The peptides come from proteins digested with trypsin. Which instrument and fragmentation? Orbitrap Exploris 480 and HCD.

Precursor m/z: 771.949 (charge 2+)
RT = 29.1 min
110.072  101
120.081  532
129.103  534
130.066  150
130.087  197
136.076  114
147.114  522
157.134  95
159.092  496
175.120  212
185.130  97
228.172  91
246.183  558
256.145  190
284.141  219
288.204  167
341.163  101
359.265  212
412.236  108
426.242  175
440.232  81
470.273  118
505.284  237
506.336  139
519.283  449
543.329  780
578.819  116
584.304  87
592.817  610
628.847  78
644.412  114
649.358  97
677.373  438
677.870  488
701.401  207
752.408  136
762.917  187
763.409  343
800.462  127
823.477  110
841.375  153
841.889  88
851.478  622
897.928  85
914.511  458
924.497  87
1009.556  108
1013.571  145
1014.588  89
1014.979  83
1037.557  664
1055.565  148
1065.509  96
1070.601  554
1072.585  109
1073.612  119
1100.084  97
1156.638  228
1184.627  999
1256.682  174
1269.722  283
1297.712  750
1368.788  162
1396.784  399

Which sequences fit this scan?
LAERPANVWFIVK [99%]

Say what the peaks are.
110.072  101 ?
120.081  532 imm(F)
129.103  534 y1-H2O
130.066  150 ?
130.087  197 y1-NH3
136.076  114 ?
147.114  522 y1
157.134  95 a2
159.092  496 imm(W)
175.120  212 ?
185.130  97 b2
228.172  91 y2-H2O
246.183  558 y2
256.145  190 ?
284.141  219 ?
288.204  167 ?
341.163  101 ?
359.265  212 y3
412.236  108 ?
426.242  175 b8++
440.232  81 ?
470.273  118 b4
505.284  237 ?
506.336  139 y4
519.283  449 b9++
543.329  780 ?
578.819  116 ?
584.304  87 b10-NH3++
592.817  610 b10++
628.847  78 ?
644.412  114 ?
649.358  97 b11++
677.373  438 ?
677.870  488 ?
701.401  207 ?
752.408  136 b7
762.917  187 ?
763.409  343 ?
800.462  127 ?
823.477  110 a8
841.375  153 ?
841.889  88 ?
851.478  622 b8
897.928  85 ?
914.511  458 ?
924.497  87 ?
1009.556  108 a9
1013.571  145 ?
1014.588  89 ?
1014.979  83 ?
1037.557  664 b9
1055.565  148 ?
1065.509  96 ?
1070.601  554 ?
1072.585  109 ?
1073.612  119 y9
1100.084  97 ?
1156.638  228 a10
1184.627  999 b10
1256.682  174 ?
1269.722  283 a11
1297.712  750 b11
1368.788  162 a12
1396.784  399 b12
Probable second peptide in the scan: TSPWGVNVNAVEIR (2+, m/z 771.41): 175.120: y1, 288.204: y2, 701.401: y6, 800.462: y7, 914.511: y8, 1070.601: y10, 1256.682: y11